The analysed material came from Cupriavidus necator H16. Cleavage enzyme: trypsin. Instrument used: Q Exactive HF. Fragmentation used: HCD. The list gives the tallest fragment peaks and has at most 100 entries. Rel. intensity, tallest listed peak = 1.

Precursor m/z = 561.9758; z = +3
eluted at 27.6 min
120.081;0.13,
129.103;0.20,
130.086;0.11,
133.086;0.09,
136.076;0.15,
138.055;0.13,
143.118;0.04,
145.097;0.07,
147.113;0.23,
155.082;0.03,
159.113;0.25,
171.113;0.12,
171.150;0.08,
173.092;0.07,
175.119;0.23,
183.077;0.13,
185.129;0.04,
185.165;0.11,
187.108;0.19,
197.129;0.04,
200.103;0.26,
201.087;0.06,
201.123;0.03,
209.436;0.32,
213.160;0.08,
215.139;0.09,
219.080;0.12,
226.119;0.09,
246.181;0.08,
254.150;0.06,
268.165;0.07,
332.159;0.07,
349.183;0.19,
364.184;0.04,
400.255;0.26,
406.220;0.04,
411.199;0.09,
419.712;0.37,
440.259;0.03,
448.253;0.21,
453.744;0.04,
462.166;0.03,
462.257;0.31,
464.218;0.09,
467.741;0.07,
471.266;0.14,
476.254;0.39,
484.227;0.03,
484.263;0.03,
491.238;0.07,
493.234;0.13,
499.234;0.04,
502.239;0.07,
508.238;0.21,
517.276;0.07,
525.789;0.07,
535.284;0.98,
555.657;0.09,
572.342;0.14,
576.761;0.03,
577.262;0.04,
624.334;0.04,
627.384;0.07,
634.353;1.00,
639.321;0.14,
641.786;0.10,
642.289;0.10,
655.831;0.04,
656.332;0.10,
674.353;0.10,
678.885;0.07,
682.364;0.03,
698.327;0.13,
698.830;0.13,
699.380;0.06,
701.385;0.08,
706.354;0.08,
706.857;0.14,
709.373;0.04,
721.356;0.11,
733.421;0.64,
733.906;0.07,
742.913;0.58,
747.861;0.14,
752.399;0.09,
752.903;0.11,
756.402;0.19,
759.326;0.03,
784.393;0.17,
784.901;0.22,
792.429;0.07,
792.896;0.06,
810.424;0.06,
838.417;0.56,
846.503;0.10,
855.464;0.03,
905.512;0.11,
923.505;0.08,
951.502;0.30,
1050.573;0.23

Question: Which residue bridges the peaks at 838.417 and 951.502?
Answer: It works out to 113.085, which fits leucine or isoleucine (L/I) (residue mass 113.084).

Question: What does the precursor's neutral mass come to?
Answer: Applying (m/z − 1.00728) × 3 yields 1682.906 Da.

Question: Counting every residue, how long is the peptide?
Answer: 15 residues long.

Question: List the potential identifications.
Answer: AQQRPQEIVVSVSSR
Probability: 99%
Other candidates: -

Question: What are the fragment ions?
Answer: 175.119 y1; 349.183 y3; 448.253 y4; 535.284 y5; 634.353 y6; 733.421 y7; 846.503 y8; 678.885 y12^2+; 742.913 y13^2+; 200.103 b2; 484.263 b4; 709.373 b6; 838.417 b7; 419.712 b7^2+; 951.502 b8; 476.254 b8^2+; 1050.573 b9; 525.789 b9^2+; 332.159 y3-NH3; 517.276 y5-H2O; 733.906 y13-H2O^2+; 183.077 b2-NH3; 411.199 b7-NH3^2+; 467.741 b8-NH3^2+; 810.424 a7; 923.505 a8; 159.113 internal VS-CO; 185.165 internal IV-CO; 187.108 internal VS; 213.160 internal IV; 226.119 internal PQ

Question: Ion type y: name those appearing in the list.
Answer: y1, y3, y4, y5, y6, y7, y8, y12 and y13.

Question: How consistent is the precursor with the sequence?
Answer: The m/z calculates to 561.9761, so the error is -0.5 ppm.

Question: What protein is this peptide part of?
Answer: Biopolymer transport protein (tolR, Q0KE16), residues 54 to 68.

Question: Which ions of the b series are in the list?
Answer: b2, b4, b6, b7, b8 and b9.